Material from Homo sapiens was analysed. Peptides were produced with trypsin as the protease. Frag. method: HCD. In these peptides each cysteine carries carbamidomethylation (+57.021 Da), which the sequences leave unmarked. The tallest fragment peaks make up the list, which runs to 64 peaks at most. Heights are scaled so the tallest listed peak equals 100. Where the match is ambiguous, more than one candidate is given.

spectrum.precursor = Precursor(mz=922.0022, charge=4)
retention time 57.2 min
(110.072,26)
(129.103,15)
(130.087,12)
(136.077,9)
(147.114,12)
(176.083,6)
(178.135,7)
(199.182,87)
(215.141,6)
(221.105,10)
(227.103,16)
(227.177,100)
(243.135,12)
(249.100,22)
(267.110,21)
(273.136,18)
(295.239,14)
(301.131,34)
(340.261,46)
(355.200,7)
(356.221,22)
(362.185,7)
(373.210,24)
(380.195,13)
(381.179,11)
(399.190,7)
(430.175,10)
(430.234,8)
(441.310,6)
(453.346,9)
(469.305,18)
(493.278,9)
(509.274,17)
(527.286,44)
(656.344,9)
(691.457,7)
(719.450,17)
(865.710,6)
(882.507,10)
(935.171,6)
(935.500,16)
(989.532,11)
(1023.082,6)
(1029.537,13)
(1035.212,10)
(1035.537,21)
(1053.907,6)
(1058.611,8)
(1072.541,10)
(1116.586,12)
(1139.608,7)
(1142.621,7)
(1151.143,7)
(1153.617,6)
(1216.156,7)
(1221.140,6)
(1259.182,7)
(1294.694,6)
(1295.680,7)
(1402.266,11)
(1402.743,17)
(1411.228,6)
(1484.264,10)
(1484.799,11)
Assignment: LIILEHYSQASEWAAKYIRNRIIQFNPGPEK, 99%
Formula: C170H262N46O46 | Theoretical neutral mass: 3683.9576 Da | Error: +6.0 ppm | Matched intensity: 80% | Neutral mass: 3683.980 Da
Assignments:
(110.072,26) Imm-H
(129.103,15) y1-H2O
(130.087,12) y1-NH3
(136.077,9) Imm-Y
(147.114,12) y1
(176.083,6) unknown
(178.135,7) unknown
(199.182,87) a2
(215.141,6) int. LE-CO
(221.105,10) unknown
(227.103,16) int. PE
(227.177,100) b2
(243.135,12) int. LE
(249.100,22) int. EH-H2O
(267.110,21) int. EH
(273.136,18) int. HY-CO
(295.239,14) unknown
(301.131,34) int. HY
(340.261,46) b3
(355.200,7) y3-H2O
(356.221,22) int. ILE
(362.185,7) int. LEH-H2O
(373.210,24) y3
(380.195,13) int. LEH
(381.179,11) int. PGPE
(399.190,7) unknown
(430.175,10) int. EHY
(430.234,8) y4
(441.310,6) unknown
(453.346,9) b4
(469.305,18) int. IILE
(493.278,9) int. ILEH
(509.274,17) y5-H2O
(527.286,44) y5
(656.344,9) unknown
(691.457,7) a6
(719.450,17) b6
(865.710,6) unknown
(882.507,10) b7
(935.171,6) y24^3+
(935.500,16) y24^3+ M+1
(989.532,11) y25^3+
(1023.082,6) unknown
(1029.537,13) y9
(1035.212,10) y26^3+
(1035.537,21) y26^3+ M+1
(1053.907,6) unknown
(1058.611,8) unknown
(1072.541,10) unknown
(1116.586,12) unknown
(1139.608,7) unknown
(1142.621,7) y10
(1151.143,7) y19^2+
(1153.617,6) y29^3+
(1216.156,7) unknown
(1221.140,6) unknown
(1259.182,7) y21^2+
(1294.694,6) y22^2+
(1295.680,7) unknown
(1402.266,11) unknown
(1402.743,17) unknown
(1411.228,6) unknown
(1484.264,10) unknown
(1484.799,11) unknown